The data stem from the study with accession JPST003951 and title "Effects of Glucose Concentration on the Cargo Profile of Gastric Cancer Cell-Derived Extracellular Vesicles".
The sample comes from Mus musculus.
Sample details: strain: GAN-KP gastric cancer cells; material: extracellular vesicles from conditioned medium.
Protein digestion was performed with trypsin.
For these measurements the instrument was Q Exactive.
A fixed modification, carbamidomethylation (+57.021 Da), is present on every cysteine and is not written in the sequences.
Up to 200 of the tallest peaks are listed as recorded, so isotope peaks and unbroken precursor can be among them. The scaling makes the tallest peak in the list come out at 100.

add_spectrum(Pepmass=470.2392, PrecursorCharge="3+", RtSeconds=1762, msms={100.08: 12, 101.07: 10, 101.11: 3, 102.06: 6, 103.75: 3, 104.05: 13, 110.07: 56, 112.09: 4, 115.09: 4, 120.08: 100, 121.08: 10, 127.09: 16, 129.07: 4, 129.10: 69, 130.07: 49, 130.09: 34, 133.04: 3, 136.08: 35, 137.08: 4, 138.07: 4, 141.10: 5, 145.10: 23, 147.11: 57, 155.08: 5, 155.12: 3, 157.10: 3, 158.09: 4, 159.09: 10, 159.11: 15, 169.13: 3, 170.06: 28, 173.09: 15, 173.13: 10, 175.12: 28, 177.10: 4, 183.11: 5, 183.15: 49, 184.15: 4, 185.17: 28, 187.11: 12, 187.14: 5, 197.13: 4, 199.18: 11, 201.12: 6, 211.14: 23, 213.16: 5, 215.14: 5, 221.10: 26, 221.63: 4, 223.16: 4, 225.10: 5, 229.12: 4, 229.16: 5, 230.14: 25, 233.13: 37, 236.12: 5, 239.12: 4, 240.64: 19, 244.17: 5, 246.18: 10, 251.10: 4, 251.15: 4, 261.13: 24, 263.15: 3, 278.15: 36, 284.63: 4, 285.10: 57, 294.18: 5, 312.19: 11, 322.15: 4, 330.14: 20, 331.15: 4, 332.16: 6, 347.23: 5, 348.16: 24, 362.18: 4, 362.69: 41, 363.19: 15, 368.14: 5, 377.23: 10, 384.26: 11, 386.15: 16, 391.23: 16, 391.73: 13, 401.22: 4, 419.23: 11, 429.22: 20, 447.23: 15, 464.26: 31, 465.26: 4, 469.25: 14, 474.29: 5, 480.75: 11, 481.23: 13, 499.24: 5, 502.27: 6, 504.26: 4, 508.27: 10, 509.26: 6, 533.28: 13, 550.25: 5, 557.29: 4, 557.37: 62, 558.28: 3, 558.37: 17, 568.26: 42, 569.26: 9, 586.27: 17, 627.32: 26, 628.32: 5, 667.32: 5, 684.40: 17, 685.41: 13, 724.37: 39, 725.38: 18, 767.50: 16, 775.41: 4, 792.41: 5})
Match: M(ox)HTISVPYSVMK
How sure: very strong
Chemical formula: C62H101N15O18S2 | Intensity explained: 43% | Backbone bonds with an ion: 10 of 11 | From protein: Disco-interacting protein 2 homolog B (Dip2b, Q3UH60) | Organism: Mus musculus | Observed mass: 1407.696 Da | Order taken from the database: M1-H2
Peak identities: 101.11 is immonium K, 104.05 is immonium M, 110.07 is immonium H, 129.10 is y1-H2O, 130.09 is y1-NH3, 136.08 is immonium Y, 137.08 is immonium Y 13C, 147.11 is y1, 221.10 is b2-CH4SO, 261.13 is y2-NH3, 278.15 is y2, 284.63 is b5-H2O^2+, 285.10 is b2, 322.15 is b3-CH4SO, 330.14 is int(PYS-H2O), 331.15 is int(PYS-H2O) 13C, 348.16 is int(PYS), 362.69 is y6^2+, 363.19 is y6^2+ 13C, 368.14 is b3-H2O, 377.23 is y3, 386.15 is b3, 447.23 is y4-NH3, 464.26 is y4, 465.26 is y4 13C, 499.24 is b4, 568.26 is b5-H2O, 569.26 is b5-H2O 13C, 586.27 is b5, 627.32 is y5, 628.32 is y5 13C, 667.32 is b6-H2O, 724.37 is y6, 725.38 is y6 13C